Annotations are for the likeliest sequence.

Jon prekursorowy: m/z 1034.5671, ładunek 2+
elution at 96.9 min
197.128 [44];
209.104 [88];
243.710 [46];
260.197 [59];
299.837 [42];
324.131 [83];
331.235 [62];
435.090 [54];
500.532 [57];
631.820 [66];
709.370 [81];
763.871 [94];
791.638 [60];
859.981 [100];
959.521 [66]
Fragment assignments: y2 260.197, y3 331.235, b2 209.104, b3 324.131, b13-H2O++ 631.820
Candidate peptides:
  HADASGELTALLTNMLVAIK | tentative, 60%
Precursor neutral mass: 2067.120 Da

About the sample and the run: The runs appear to be proteomic (1 µg total) injections of what may be sand samples, possibly extracted with acetic acid. They fall into two groups (e1 and e2) with three runs each. Proteolysis: trypsin. Fragmentation = HCD.